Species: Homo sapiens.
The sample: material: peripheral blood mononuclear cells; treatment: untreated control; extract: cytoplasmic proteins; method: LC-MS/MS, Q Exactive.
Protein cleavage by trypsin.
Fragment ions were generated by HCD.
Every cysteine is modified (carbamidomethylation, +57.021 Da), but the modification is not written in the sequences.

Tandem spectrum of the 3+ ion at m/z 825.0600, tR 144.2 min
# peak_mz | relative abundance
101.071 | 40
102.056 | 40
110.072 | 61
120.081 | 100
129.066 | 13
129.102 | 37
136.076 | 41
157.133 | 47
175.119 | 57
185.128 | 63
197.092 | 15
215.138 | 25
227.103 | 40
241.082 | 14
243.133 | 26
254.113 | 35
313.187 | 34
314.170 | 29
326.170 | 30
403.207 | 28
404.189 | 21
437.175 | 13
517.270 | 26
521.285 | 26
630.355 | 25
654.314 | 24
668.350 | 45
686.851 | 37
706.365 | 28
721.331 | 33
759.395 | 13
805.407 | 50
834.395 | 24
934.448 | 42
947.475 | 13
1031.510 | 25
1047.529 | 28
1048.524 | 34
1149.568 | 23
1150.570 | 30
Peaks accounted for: y1 at 175.119, y4 at 521.285, y5 at 668.350, y6 at 805.407, y6++ at 403.207, y7 at 934.448, y8 at 1047.529, y11++ at 686.851, int PEV at 326.170, imm. Q at 101.071, imm. E at 102.056, imm. H at 110.072, imm. F at 120.081, y8 M+1 at 1048.524
Interpretation: (ac)-VNGSNVMNDGAPEVLEHFQAFR
ID confidence: 0.90
Modified residues: acetylation on the N-terminus
Calculated monoisotopic mass: 2472.1492 Da
Error: +3.6 ppm
Protein match: Phosphatidylinositol 3,4,5-trisphosphate-dependent Rac exchanger 1 protein (PREX1, Q8TCU6)
Taxon: Homo sapiens
Measured neutral mass: 2472.158 Da
Order taken from the database: V1-A11, P12-V14, Q19-F21